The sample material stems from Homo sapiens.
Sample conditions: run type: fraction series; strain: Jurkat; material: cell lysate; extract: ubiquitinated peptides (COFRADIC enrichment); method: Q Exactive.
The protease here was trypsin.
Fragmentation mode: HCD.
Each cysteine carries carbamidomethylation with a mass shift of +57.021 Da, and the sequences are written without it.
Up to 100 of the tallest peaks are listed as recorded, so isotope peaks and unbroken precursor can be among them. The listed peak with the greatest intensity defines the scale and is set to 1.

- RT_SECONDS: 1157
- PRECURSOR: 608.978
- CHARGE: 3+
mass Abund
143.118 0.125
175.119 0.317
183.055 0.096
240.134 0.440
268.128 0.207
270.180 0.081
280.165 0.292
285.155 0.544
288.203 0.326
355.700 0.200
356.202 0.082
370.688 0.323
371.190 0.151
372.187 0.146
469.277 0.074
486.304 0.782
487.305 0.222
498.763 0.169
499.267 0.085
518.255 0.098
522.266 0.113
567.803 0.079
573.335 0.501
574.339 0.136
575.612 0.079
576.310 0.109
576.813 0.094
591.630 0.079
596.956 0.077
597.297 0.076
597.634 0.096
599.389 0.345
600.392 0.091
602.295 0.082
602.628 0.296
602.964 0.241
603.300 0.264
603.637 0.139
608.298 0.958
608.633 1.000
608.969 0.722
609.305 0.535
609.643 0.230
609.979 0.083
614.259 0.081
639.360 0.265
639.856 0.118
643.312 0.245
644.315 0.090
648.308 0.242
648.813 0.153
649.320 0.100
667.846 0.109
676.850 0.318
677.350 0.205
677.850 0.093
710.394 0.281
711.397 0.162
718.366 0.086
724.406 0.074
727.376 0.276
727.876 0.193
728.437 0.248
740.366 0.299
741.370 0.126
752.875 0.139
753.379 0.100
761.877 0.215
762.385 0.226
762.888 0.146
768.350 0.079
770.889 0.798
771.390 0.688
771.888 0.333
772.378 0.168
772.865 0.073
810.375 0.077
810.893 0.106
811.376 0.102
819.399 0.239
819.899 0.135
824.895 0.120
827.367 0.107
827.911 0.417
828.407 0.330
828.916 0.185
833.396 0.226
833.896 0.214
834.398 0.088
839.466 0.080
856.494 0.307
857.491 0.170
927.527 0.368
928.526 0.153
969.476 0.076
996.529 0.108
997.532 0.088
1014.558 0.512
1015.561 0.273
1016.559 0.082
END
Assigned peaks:
* 770.889 = y15++
* 486.304 = y4+
* 771.390 = y15++ 13C
* 285.155 = b2+
* 1014.558 = y9+
* 827.911 = y16++
* 927.527 = y8+
* 599.389 = y5+
* 771.888 = y15++ 13C2
* 828.407 = y16++ 13C
* 288.203 = y2+
* 676.850 = y13++
* 175.119 = y1+
* 856.494 = y7+
* 727.376 = y14++
* 1015.561 = y9+ 13C
* 728.437 = y6+
* 819.399 = y16-NH3++
* 762.385 = y15-NH3++
* 487.305 = y4+ 13C
* 761.877 = y15-H2O++
* 268.128 = b2-NH3+
* 677.350 = y13++ 13C
* 727.876 = y14++ 13C
* 828.916 = y16++ 13C2
* 857.491 = y7+ 13C
* 928.526 = y8+ 13C
* 371.190 = internal QEL
* 372.187 = b3+
* 762.888 = y15-NH3++ 13C
* 819.899 = y16-NH3++ 13C
* 143.118 = a1+
* 576.310 = y10++
* 667.846 = y13-H2O++
* 811.376 = b8+
* 576.813 = y10++ 13C
* 677.850 = y13++ 13C2
* 600.392 = y5+ 13C
* 718.366 = y14-H2O++
* 1016.559 = y9+ 13C2
* 839.466 = y7-NH3+
* 567.803 = y10-NH3++
* 469.277 = y4-NH3+
Likeliest peptide: (+42.01)-KNSTGSGHSAQELPTIR
Probability correct: 99%
PTMs: acetylation on the N-terminus; Theoretical neutral mass: 1823.9126 Da; Share of listed intensity explained: 48%; Backbone bonds with an ion: 13 of 16; Protein match: Unconventional prefoldin RPB5 interactor 1 (URI1, O94763)